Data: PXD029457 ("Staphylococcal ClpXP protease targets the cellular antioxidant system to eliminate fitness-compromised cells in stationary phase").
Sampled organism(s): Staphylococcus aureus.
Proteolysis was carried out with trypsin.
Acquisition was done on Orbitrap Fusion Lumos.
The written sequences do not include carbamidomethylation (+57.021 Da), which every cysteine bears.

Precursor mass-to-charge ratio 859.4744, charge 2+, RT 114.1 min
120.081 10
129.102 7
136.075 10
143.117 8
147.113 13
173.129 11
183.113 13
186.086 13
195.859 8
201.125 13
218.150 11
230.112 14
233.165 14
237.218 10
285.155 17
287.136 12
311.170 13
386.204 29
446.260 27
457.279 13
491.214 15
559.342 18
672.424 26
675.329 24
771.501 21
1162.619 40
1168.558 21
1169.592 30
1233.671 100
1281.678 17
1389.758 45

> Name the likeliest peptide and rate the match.
VTQGVADEFVIIDIAK, probability 0.99

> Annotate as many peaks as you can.
120.08 F immonium; 129.10 y1-H2O; 147.11 y1; 173.13 a2; 183.11 b2-H2O; 186.09 internal QG; 201.13 b2; 218.15 y2; 230.11 internal TQ; 285.16 internal QGV; 287.14 internal TQG; 311.17 b3-H2O; 386.20 b4; 446.26 y4; 491.21 internal DEFV; 559.34 y5; 672.42 y6; 771.50 y7; 1162.62 y10; 1233.67 y11; 1389.76 y13

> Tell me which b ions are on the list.
b2 and b4.

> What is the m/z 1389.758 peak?
The ion y13 accounts for m/z 1389.758: the last 13 residues (GVADEFVIIDIAK), charge 1+.